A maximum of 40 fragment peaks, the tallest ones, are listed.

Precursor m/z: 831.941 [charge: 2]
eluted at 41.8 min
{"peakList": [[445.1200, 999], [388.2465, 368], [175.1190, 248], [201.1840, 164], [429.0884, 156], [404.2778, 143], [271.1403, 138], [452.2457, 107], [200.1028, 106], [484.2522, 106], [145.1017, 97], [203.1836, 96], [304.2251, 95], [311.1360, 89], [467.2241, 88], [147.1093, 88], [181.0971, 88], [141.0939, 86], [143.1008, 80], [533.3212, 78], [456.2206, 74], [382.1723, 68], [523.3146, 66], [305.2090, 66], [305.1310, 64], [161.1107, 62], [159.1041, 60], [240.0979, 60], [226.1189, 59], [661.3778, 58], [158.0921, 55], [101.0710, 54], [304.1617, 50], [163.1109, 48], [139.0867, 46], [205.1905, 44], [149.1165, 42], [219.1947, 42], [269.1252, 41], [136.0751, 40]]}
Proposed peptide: (+304.21)-VEQAAQAIPM(+15.99)ER
How sure: highly likely
Could also be: none
Modifications: an iTRAQ 8-plex tag on the N-terminus and oxidation on M10 | Backbone bonds with an ion: 5 of 11 | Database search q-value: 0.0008 | Protein: Amyloid beta precursor like protein 1 (Aplp1, A6J9X4) | Protein positions: 107-118 | Measured neutral mass: 1661.867 Da | Order not fixed by the main ion series: A4-M10
What each peak is: 175.1190 = y1, 304.1617 = y2, 404.2778 = b1, 533.3212 = b2, 661.3778 = b3, 158.0921 = y1-NH3, 484.2522 = y4-CH4SO, 101.0710 = immonium Q, 305.2090 = cleaved tag

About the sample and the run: In terms of species, the sample is from Rattus rattus. Conditions of this sample: material: INS-1E insulinoma cells; strain: INS-1E. The protease here was trypsin. The instrument was LTQ Orbitrap Velos, and the fragmentation method was HCD.